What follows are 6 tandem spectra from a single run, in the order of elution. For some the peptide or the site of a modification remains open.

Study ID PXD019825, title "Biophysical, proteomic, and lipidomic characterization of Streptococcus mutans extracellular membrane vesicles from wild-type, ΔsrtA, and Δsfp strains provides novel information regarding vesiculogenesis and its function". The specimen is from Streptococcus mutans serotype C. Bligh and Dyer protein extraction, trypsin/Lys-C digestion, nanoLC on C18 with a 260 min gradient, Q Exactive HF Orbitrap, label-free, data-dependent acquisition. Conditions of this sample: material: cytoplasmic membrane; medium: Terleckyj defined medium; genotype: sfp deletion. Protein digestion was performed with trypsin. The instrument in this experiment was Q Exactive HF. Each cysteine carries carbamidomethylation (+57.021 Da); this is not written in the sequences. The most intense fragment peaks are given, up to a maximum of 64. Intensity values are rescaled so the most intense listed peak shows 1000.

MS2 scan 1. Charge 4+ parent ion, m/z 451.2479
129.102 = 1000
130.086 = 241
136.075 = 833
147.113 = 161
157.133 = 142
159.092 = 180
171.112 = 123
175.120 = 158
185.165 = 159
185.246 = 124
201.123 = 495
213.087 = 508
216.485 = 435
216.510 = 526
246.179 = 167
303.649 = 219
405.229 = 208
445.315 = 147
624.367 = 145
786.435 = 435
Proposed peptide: none found
Observed mass: 1800.962 Da

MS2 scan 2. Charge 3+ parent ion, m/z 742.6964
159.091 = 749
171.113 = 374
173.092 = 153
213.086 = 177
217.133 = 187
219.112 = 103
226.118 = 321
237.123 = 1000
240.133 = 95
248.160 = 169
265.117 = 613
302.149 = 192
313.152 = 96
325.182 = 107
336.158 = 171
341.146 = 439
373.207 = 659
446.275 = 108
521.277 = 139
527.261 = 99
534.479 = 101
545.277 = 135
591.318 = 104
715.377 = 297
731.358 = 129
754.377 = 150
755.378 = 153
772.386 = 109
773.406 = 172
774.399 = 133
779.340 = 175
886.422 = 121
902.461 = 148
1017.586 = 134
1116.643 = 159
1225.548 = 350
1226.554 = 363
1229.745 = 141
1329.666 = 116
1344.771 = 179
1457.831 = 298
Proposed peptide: none found
Observed mass: 2225.067 Da

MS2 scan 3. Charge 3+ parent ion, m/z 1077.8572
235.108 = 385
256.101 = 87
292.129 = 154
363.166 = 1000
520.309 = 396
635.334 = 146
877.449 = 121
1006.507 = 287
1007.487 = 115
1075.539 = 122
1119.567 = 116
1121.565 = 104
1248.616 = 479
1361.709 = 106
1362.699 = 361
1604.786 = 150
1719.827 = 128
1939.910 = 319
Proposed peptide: unknown
Observed mass: 3230.550 Da
Several fragments fit a peptide of similar m/z: AYQISQFDEPIGYNGWIEIELEDGSTKK (3+), giving b2 (235.11) | b3 (363.17) | y5 (520.31) | y6 (635.33) | y9 (1006.51) | y12 (1361.71)

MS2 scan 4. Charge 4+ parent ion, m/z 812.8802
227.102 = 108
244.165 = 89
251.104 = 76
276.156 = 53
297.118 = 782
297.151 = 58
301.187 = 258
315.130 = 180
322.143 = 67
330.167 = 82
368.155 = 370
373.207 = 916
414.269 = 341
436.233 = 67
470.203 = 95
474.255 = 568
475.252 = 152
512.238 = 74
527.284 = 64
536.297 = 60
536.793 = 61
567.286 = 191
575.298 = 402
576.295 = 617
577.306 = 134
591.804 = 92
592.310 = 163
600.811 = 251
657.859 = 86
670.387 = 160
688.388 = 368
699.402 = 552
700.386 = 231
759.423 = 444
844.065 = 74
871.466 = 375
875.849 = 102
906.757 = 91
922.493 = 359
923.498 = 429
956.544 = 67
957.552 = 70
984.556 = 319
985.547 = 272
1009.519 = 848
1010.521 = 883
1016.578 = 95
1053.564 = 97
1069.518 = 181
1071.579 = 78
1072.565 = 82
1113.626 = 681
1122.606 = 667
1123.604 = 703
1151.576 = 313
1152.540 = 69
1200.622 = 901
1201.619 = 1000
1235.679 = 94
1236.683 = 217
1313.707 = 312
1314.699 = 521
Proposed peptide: unassigned
Observed mass: 3247.492 Da

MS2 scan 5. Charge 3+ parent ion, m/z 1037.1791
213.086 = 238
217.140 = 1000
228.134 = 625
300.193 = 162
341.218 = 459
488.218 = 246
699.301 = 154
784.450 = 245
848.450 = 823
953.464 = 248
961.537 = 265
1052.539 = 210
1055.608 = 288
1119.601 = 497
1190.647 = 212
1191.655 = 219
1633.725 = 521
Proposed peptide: not identified
Observed mass: 3108.515 Da

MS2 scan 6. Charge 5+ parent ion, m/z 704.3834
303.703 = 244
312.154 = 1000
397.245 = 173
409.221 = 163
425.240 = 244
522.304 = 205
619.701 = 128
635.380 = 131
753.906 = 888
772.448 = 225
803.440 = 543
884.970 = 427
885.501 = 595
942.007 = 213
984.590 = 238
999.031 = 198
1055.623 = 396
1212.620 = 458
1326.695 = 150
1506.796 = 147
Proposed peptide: not identified
Observed mass: 3516.881 Da